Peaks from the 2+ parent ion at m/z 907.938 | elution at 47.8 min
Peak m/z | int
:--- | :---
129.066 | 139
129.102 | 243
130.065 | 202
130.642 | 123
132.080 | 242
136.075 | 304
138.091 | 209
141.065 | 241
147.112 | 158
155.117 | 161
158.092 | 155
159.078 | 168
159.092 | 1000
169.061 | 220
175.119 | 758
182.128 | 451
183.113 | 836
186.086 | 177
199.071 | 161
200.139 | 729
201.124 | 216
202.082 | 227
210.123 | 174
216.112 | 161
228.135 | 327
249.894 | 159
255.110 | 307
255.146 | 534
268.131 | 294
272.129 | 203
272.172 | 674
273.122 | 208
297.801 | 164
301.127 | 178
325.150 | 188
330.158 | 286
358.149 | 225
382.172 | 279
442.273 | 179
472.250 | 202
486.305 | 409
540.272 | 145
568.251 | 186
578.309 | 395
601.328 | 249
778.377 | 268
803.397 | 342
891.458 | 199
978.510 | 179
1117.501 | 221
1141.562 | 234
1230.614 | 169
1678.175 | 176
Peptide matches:
#1 QVGGGWLAQDSDDLTPR (firm, 99%)
Monoisotopic mass: 1813.8595 Da; Share of listed intensity explained: 46%; Bond coverage: 8 of 16; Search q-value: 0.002; Observed mass: 1813.861 Da
Marked peaks:
| m/z | ion |
|---|---|
| 158.092 | y1-NH3 |
| 159.092 | Imm-W |
| 175.119 | y1 |
| 200.139 | a2 |
| 210.123 | b2-H2O |
| 228.135 | b2 |
| 255.146 | y2-NH3 |
| 268.131 | b3-NH3 |
| 272.172 | y2 |
| 325.150 | b4-NH3 |
| 358.149 | internal GGGW |
| 382.172 | b5-NH3 |
| 486.305 | y4 |
| 568.251 | b6-NH3 |
| 601.328 | y5 |
| 803.397 | y7 |
| 1117.501 | y10 |
| 1230.614 | y11 |

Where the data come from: Digested with trypsin. Spectra were acquired by HCD fragmentation.